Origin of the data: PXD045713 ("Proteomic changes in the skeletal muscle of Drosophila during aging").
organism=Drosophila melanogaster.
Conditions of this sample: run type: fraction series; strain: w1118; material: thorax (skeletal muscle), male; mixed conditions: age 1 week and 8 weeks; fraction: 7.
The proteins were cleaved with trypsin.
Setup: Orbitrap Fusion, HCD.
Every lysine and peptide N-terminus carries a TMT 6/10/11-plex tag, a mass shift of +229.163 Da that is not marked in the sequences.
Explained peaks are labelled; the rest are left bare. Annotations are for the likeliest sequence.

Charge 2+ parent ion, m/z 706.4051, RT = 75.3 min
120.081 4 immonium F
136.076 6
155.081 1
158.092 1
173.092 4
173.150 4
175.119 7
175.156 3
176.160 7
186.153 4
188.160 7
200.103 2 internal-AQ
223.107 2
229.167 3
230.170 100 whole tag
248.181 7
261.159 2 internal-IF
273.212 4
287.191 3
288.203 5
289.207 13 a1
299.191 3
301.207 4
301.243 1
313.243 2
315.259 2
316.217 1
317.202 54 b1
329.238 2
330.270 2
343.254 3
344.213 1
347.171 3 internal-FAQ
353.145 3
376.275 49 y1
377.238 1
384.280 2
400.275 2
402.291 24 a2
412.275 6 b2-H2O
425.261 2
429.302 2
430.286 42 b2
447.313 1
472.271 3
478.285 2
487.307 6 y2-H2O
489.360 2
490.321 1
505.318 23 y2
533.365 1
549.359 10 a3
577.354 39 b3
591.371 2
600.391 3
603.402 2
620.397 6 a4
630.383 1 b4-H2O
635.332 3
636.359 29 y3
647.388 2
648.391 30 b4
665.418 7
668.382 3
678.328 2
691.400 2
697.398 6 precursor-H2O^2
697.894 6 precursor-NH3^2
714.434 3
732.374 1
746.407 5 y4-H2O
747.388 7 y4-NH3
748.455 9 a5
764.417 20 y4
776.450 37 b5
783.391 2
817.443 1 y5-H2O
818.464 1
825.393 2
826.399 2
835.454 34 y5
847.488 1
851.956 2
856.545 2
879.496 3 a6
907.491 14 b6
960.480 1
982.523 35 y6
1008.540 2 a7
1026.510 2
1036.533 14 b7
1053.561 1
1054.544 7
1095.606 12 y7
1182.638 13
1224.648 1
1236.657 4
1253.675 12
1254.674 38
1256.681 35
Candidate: SIFAQMEK
Confidence in the match: high
Other possibilities: n/a
Elemental formula: C58[13C]8H108N12[15N]2O17S; Bond coverage: 7 of 7; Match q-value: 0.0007; Species: Drosophila melanogaster; Observed mass: 1410.796 Da